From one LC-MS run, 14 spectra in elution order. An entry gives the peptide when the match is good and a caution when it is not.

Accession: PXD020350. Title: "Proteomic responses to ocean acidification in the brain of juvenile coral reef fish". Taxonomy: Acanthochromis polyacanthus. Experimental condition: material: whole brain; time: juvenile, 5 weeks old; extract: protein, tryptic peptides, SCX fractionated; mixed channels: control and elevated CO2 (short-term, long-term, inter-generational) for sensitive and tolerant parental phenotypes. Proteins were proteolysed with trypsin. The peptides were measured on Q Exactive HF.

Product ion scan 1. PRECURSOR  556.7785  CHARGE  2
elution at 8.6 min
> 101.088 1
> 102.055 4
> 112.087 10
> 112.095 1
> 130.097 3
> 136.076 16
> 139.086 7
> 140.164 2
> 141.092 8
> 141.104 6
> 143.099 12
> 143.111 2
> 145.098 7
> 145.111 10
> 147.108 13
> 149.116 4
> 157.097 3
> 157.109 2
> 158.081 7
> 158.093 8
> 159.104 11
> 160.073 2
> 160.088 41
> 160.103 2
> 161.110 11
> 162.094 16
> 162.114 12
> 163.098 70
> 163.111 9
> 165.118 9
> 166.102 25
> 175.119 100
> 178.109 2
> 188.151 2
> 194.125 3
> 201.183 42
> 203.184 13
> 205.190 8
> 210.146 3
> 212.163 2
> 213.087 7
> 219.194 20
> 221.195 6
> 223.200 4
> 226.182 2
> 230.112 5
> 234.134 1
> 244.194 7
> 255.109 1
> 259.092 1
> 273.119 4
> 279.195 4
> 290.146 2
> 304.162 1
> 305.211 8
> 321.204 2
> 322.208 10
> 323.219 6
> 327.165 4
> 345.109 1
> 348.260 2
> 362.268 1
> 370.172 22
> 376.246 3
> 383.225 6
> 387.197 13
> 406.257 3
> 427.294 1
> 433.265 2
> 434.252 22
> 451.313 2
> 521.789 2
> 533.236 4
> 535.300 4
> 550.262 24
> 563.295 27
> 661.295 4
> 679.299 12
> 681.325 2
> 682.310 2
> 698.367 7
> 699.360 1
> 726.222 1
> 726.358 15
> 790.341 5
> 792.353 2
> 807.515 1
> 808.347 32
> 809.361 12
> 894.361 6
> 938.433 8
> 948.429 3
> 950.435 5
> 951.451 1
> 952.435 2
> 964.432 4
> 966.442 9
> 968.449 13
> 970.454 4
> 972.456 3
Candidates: not identified

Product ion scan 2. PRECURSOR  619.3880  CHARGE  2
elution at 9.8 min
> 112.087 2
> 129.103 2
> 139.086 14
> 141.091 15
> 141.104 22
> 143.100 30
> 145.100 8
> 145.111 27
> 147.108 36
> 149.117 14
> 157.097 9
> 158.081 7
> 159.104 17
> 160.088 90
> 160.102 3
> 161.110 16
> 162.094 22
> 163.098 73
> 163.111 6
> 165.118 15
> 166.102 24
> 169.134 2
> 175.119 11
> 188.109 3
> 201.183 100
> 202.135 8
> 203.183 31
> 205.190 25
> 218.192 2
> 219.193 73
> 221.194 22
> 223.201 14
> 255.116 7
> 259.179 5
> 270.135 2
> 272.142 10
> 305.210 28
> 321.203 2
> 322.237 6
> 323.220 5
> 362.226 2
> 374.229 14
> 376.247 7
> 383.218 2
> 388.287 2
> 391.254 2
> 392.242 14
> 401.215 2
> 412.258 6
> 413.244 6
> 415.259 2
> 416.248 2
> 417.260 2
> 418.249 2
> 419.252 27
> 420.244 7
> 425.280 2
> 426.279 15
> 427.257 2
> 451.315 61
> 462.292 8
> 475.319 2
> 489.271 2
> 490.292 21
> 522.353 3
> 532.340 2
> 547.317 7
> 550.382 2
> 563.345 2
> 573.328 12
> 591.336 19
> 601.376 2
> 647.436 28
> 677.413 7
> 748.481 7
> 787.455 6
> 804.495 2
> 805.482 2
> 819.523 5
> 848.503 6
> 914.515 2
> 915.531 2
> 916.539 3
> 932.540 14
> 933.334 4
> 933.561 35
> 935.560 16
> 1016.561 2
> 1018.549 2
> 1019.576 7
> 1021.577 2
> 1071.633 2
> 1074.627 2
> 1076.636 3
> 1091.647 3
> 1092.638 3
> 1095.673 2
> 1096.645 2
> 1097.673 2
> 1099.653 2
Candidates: unidentified

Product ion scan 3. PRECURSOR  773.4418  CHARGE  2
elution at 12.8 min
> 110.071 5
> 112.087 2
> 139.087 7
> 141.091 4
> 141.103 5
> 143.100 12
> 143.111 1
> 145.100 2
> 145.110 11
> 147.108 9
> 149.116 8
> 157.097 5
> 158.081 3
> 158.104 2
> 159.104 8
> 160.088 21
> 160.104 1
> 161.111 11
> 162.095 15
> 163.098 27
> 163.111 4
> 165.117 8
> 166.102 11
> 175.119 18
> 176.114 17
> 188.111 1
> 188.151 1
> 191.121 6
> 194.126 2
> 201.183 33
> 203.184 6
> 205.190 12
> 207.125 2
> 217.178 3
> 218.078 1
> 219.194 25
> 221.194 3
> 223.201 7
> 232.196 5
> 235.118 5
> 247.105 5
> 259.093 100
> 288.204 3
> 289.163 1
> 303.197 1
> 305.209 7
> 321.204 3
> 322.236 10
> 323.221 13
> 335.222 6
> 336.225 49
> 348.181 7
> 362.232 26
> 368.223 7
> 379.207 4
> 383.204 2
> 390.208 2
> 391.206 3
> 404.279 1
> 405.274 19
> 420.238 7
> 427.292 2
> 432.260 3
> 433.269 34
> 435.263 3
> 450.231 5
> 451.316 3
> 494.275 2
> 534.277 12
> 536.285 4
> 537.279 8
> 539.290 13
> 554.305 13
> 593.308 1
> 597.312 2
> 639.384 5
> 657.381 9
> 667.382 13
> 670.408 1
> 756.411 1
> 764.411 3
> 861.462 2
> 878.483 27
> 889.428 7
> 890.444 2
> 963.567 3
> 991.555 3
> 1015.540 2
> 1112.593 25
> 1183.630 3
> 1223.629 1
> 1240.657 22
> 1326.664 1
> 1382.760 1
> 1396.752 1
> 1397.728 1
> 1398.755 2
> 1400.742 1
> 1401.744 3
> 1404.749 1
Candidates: unidentified

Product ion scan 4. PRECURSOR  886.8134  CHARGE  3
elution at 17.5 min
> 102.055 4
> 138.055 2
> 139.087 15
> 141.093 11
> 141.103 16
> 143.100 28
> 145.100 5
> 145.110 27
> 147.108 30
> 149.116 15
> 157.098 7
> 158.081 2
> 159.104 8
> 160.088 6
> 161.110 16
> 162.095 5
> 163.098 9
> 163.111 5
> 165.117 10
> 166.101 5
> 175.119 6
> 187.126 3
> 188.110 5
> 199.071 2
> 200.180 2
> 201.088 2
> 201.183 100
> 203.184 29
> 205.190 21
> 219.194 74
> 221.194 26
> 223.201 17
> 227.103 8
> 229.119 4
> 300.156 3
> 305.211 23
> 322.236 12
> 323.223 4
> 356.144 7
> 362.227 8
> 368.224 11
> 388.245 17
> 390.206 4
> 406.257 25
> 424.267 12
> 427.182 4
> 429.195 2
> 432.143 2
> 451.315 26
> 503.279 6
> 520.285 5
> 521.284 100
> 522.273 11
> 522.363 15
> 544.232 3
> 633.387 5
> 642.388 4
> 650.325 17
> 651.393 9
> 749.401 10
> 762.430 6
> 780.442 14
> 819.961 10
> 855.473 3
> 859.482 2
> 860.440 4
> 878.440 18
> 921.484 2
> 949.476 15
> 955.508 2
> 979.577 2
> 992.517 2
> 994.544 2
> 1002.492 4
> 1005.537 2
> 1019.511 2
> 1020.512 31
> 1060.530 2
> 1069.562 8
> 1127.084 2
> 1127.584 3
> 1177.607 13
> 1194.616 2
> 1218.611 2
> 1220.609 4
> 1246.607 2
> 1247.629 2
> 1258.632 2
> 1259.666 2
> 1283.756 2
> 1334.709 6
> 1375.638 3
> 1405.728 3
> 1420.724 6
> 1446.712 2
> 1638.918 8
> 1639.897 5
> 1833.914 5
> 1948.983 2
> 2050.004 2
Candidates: unknown

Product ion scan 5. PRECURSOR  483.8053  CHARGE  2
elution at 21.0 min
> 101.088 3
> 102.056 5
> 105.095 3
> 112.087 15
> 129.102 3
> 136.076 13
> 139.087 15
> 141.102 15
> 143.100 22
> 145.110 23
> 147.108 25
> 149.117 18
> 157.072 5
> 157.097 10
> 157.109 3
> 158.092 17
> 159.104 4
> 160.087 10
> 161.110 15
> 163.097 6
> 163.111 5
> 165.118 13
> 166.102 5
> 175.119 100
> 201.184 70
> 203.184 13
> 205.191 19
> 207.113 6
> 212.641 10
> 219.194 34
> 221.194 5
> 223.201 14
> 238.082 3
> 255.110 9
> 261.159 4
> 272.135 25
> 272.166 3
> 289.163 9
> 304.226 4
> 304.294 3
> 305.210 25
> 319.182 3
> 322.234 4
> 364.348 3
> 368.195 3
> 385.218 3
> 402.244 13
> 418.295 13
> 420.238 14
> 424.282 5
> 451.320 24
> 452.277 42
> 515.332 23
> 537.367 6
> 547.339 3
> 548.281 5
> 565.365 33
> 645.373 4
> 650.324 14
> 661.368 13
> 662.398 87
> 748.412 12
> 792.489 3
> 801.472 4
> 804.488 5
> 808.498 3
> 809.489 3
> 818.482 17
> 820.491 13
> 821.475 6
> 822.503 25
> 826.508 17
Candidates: no reliable match

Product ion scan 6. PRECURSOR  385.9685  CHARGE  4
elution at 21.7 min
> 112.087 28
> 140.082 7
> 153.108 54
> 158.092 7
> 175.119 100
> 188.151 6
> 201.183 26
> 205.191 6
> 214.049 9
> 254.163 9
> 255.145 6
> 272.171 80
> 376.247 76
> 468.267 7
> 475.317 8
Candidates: unidentified

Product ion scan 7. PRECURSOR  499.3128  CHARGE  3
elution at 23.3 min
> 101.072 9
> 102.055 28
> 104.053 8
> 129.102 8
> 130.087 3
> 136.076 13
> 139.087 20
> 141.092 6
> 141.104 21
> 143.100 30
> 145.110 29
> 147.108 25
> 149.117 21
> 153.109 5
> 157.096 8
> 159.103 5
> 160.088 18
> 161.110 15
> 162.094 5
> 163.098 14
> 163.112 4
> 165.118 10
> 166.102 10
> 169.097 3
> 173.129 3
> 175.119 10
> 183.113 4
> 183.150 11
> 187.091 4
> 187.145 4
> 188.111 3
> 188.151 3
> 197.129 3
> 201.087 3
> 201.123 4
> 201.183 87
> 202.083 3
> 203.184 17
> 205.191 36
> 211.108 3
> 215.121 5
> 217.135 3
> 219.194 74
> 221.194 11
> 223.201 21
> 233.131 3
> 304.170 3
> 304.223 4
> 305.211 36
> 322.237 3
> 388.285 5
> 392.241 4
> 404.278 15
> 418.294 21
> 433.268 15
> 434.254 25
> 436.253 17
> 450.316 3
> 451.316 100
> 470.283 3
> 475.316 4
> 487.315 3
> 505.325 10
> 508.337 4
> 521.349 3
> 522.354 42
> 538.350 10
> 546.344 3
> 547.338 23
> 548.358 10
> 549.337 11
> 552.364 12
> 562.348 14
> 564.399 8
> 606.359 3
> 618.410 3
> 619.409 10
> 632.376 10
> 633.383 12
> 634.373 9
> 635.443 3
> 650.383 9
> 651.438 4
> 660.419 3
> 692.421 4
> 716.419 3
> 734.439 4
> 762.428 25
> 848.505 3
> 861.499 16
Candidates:
1) (itraq8)-EIISNLAK(itraq8) (75%)
Labelled peaks: 102.055 = E immonium | 305.211 = intact tag | 434.254 = b1 | 451.316 = y1 | 505.325 = y2-NH3 | 522.354 = y2 | 547.338 = b2 | 618.410 = y3-NH3 | 635.443 = y3 | 660.419 = b3 | 861.499 = b5

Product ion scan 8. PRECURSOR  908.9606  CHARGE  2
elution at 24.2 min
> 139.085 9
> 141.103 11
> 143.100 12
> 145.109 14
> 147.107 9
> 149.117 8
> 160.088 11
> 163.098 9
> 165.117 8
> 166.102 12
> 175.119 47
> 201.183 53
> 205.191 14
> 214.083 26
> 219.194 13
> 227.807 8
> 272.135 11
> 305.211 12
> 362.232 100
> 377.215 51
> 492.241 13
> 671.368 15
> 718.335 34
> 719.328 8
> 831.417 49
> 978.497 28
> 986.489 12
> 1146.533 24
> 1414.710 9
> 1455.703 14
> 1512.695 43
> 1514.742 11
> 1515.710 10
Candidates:
1) (itraq8)-GPPDLSDIPEDTTR (90%)
Elemental formula: C70[13C]7H125N20[15N]O29
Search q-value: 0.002
Labelled peaks: 175.119 = y1 | 305.211 = intact tag | 362.232 = b1 | 377.215 = y3 | 492.241 = y4 | 671.368 = b4 | 718.335 = y6 | 831.417 = y7 | 1455.703 = y13

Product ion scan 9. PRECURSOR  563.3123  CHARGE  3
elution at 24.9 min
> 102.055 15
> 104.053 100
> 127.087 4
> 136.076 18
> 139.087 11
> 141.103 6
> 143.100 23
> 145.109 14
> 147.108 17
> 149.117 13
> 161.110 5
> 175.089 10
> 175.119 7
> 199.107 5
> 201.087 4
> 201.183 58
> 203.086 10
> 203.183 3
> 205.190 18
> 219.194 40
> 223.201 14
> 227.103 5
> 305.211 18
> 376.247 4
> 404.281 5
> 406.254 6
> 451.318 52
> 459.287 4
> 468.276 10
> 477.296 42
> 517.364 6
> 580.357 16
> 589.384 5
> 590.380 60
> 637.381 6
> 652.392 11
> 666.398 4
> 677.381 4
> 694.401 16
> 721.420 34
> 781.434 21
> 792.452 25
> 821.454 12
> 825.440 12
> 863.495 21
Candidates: not identified

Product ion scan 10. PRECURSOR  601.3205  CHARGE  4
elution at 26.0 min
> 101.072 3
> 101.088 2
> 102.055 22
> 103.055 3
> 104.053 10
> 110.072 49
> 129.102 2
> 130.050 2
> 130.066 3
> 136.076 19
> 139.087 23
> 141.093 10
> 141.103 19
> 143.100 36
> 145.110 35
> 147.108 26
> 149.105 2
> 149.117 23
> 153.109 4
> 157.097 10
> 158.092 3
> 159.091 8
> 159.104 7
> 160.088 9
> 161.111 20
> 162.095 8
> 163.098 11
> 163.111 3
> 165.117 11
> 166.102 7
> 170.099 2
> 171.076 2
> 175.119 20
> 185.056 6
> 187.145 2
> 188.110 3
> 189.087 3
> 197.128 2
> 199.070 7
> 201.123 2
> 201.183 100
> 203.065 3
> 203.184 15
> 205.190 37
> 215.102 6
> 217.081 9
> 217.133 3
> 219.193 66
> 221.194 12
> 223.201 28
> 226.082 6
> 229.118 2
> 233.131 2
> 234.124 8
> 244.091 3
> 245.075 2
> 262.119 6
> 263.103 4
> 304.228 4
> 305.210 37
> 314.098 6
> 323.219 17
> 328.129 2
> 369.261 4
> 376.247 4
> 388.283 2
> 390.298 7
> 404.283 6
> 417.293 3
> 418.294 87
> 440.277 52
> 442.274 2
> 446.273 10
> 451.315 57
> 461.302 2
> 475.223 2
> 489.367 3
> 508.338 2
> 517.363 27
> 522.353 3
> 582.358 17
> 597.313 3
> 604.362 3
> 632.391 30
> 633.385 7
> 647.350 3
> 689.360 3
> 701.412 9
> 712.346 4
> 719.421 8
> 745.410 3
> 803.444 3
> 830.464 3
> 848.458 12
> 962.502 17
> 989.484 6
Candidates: not identified

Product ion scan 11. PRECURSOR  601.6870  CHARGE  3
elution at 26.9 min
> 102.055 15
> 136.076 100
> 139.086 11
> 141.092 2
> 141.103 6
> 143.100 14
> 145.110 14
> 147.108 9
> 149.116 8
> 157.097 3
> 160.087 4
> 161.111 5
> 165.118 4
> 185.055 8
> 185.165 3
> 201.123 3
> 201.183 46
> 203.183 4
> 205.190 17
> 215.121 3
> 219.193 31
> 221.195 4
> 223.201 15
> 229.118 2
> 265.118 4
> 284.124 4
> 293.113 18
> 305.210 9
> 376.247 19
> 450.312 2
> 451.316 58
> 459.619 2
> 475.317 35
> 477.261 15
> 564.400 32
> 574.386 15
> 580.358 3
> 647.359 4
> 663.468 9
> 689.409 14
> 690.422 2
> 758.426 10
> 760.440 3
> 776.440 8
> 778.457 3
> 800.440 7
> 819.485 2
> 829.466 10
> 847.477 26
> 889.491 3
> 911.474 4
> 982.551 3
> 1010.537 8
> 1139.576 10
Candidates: no confident match

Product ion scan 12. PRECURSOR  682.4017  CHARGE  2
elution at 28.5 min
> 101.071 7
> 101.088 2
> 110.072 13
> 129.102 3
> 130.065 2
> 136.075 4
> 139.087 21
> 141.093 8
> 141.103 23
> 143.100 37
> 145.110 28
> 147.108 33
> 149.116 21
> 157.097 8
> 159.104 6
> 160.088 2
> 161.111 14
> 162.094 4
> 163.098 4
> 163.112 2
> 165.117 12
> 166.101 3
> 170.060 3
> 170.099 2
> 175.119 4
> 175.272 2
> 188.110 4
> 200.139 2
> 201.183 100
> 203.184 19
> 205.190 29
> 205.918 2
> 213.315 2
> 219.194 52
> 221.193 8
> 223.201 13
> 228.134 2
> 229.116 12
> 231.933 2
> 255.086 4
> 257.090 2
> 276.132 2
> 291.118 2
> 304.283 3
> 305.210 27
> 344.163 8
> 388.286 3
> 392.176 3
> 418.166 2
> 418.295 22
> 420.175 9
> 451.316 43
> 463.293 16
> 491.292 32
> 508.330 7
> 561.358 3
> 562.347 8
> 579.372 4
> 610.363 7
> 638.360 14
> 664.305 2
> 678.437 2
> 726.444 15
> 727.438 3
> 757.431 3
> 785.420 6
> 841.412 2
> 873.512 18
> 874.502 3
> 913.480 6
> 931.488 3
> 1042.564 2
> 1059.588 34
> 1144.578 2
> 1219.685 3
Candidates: unidentified

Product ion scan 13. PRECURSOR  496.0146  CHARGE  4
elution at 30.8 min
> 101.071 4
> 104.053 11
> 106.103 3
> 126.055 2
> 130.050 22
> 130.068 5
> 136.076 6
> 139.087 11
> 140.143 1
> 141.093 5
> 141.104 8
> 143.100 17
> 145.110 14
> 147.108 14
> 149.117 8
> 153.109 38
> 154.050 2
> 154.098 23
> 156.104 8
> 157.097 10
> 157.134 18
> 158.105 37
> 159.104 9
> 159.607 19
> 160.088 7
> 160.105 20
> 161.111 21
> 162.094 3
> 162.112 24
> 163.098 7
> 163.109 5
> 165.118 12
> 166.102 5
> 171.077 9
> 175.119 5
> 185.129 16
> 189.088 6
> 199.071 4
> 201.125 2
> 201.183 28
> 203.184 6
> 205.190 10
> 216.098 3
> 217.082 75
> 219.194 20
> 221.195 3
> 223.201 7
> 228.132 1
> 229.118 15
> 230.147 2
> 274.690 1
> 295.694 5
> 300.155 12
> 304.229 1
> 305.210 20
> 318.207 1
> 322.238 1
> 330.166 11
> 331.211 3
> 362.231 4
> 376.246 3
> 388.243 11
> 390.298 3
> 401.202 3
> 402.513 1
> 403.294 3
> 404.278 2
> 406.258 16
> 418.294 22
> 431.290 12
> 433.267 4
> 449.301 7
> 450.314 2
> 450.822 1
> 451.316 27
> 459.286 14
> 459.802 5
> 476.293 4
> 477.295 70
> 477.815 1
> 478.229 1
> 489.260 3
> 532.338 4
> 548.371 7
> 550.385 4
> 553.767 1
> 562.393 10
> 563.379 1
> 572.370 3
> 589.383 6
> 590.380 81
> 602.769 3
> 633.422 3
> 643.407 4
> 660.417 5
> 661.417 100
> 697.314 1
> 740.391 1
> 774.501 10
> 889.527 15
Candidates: unknown

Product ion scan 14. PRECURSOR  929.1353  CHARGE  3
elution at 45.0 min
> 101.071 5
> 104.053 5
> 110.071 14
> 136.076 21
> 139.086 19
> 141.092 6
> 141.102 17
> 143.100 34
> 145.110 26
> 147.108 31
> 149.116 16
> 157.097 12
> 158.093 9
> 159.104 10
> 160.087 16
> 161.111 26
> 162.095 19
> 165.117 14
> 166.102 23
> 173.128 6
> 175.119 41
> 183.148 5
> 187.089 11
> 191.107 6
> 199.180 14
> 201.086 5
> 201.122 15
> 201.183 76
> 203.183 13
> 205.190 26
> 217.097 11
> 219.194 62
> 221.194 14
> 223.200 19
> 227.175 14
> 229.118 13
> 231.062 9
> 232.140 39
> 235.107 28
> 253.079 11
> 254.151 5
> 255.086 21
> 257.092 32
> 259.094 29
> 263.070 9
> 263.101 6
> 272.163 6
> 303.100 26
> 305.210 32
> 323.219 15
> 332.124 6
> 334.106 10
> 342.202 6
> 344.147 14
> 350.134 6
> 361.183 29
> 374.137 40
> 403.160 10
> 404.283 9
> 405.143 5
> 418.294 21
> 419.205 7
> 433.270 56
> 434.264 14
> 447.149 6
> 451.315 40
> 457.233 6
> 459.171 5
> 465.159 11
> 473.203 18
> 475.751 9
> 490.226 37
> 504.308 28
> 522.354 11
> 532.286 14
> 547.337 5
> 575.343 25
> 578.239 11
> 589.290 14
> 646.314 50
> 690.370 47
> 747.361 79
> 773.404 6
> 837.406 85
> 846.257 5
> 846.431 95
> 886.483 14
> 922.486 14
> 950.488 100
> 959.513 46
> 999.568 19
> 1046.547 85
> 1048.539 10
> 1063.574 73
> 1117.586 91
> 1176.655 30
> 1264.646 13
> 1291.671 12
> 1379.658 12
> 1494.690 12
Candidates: unidentified